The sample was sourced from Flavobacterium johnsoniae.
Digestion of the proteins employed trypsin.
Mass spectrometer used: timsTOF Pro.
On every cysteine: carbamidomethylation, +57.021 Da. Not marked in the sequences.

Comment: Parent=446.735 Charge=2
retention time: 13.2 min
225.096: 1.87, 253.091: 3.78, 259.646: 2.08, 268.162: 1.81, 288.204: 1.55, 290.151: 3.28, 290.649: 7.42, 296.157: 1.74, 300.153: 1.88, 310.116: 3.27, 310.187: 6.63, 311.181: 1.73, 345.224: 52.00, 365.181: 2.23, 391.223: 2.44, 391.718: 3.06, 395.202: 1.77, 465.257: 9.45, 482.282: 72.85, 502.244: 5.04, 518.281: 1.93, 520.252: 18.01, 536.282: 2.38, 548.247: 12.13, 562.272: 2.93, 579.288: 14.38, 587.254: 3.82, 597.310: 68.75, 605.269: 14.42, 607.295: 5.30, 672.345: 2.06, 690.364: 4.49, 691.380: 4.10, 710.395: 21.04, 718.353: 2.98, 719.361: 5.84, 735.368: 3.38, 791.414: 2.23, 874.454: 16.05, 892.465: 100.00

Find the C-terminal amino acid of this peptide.
Arginine [R].

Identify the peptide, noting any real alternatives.
[Glu->pyro-Glu]-EALDHGLR
Estimated confidence: high
Not ruled out: n/a

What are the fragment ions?
225.096: internal DH-CO | 253.091: internal DH | 288.204: y2 | 290.151: y5-H2O^2 | 290.649: y5-NH3^2 | 296.157: b3 | 300.153: internal ALD | 310.116: internal DHG | 345.224: y3 | 391.223: y7^2 | 465.257: y4-NH3 | 482.282: y4 | 520.252: a5 | 548.247: b5 | 587.254: b6-H2O | 597.310: y5 | 605.269: b6 | 710.395: y6 | 718.353: b7 | 892.465: precursor

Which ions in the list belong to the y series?
y2, y3, y4, y5, y6 and y7.

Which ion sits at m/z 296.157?
What appears at m/z 296.157 is b3, namely the first 3 residues (EAL), charge 1+.

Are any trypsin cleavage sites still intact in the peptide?
It has none.

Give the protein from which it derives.
Uroporphyrinogen-III synthase (SAMN05444388_11178, A0A1M7EYF5), residues 214 to 221; number of other genes with the same peptide: 1.